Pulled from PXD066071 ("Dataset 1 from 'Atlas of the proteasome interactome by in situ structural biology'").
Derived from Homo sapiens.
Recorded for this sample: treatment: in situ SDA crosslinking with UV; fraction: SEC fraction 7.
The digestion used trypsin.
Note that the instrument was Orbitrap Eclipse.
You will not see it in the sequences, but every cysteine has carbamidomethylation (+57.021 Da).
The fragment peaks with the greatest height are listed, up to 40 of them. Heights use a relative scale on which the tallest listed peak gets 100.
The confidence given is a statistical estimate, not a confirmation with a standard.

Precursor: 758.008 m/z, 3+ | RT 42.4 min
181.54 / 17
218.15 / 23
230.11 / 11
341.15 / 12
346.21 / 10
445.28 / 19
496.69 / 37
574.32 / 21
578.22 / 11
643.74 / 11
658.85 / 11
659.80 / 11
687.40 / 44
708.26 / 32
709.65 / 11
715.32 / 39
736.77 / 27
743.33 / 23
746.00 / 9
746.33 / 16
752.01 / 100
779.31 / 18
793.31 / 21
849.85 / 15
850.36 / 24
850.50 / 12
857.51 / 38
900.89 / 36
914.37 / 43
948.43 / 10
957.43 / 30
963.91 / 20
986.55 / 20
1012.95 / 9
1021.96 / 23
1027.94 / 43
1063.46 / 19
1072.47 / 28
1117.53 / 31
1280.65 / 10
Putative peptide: GATELTHEDYMEGILEVQAK, carrying a calcium ion in place of two protons (+37.947 Da) at an undetermined site
P(correct): 90%
Source protein: 26S proteasome regulatory subunit 6A (PSMC3, P17980) | Position in protein: 411-430 | Measured neutral mass: 2271.002 Da
Assignments:
- 752.01: prec-H2O^3
- 687.40: y6
- 1027.94: b18^2
- 914.37: b16^2
- 715.32: y18^3
- 857.51: y8
- 496.69: b9^2
- 900.89: y15^2
- 708.26: b12^2
- 957.43: y16^2
- 1072.47: y18^2
- 736.77: b13^2
- 850.36: y14^2
- 218.15: y2
- 1021.96: y17^2
- 793.31: b14^2
- 574.32: y5
- 963.91: b17^2
- 986.55: y9
- 1063.46: b19^2
- 445.28: y4
- 849.85: b15^2
- 341.15: b4-H2O
- 643.74: b11^2
- 230.11: b3
- 578.22: b10^2
- 1280.65: y11
- 948.43: y16-H2O^2
- 346.21: y3
- 1012.95: y17-H2O^2